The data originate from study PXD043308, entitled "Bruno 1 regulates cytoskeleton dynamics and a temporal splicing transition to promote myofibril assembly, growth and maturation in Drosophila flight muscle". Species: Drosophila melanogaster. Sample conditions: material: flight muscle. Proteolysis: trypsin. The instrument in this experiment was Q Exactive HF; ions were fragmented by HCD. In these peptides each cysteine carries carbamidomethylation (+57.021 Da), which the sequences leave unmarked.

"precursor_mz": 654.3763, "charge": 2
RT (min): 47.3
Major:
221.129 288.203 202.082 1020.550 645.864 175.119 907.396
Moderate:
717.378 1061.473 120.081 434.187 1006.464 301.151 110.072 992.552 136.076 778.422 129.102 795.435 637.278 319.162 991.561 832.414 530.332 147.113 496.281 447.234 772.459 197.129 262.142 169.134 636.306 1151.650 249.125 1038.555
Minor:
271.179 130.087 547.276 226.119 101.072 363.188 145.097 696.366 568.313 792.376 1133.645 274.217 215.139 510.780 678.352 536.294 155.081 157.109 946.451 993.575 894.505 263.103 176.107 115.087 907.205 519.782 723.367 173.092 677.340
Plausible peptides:
* RLHELELELR: confident
Modifications: none; Calculated monoisotopic mass: 1306.7357 Da; Bonds covered: 6 of 9; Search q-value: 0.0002; Measured neutral mass: 1306.738 Da; Order taken from the database: H3-E4, L5-E6, L7-E8
Labelled peaks: 175.119 is y1 | 288.203 is y2 | 530.332 is y4 | 772.459 is y6 | 1038.555 is y8 | 519.782 is y8^2 | 1151.650 is y9 | 536.294 is b4 | 778.422 is b6 | 1020.550 is b8 | 510.780 is b8^2 | 1133.645 is b9 | 157.109 is y1-H2O | 271.179 is y2-NH3 | 992.552 is a8 | 645.864 is precursor-NH3^2 | 110.072 is Imm-H
Looks chimeric with: TFDNDGLIDGDK, 2+, precursor 655.30. Ions: 147.113 is y1 | 249.125 is b2 | 262.142 is y2 | 319.162 is y3 | 434.187 is y4 | 547.276 is y5 | 717.378 is y7 | 946.451 is y9 | 1061.473 is y10